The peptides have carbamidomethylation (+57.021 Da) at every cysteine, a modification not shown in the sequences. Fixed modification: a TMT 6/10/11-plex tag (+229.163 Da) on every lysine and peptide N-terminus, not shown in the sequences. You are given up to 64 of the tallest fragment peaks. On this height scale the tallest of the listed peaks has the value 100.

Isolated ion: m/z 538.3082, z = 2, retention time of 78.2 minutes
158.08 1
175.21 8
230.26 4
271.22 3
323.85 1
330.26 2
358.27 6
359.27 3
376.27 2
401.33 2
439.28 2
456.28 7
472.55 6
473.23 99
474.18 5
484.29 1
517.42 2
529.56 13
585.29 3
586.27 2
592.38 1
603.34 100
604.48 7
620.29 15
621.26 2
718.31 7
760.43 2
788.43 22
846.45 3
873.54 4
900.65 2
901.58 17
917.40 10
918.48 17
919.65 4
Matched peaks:
175.21  y1 +R
359.27  y3 +AL
603.34  y5 +FP
718.31  y6 +D
358.27  b1 +Q
473.23  b2 +D
620.29  b3 +F
788.43  b5 +PA
901.58  b6 +L
271.22  y2-NH3
439.28  y4-NH3
585.29  y5-H2O
330.26  a1
873.54  a6
529.56  precursor-H2O++
474.18  b2 isotope
604.48  y5 isotope
621.26  b3 isotope
First choice: QDFPALR
Confidence in the match: 0.99
Formula: C46[13C]4H79N12[15N]O13; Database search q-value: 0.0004; Stretches of unproven order: none

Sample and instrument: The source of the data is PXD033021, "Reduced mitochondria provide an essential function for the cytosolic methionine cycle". Sample origin: Paratrimastix pyriformis. The sample: material: cells; tmt channels: differential centrifugation subcellular fractions (LOPIT). The digesting enzyme was trypsin. Fragmentation was carried out by CID, with Orbitrap Fusion as the instrument. Fragments were measured at unit resolution, so match them within 0.5 m/z.